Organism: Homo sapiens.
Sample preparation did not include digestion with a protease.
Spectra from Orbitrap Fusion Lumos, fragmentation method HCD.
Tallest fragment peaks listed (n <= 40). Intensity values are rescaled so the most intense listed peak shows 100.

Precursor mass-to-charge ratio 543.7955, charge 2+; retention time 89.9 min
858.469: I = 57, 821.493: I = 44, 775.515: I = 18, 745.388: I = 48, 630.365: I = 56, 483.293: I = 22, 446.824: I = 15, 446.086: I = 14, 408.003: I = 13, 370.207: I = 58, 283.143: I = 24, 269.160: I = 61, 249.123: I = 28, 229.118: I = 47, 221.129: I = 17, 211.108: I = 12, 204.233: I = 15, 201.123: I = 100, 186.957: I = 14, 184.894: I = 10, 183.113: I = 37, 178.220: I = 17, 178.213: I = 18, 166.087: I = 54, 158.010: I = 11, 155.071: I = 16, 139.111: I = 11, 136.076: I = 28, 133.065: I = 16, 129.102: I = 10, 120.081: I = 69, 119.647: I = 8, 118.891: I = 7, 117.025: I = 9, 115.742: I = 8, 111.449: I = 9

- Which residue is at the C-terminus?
  Leucine or isoleucine, i.e. L/I.

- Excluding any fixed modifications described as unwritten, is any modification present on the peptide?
  No.

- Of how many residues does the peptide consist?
  Number of residues: 9.

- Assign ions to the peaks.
  120.081 = imm. F | 201.123 = a2 | 211.108 = b2-H2O | 229.118 = b2 | 269.160 = y2 | 370.207 = y3 | 483.293 = y4 | 630.365 = y5 | 745.388 = y6 | 858.469 = y7

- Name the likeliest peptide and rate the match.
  {"EVLDFITHL": "99%"}

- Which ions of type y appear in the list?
  y2, y3, y4, y5, y6 and y7.

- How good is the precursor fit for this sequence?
  That is an error of +0.7 ppm, since the calculated m/z is 543.7951.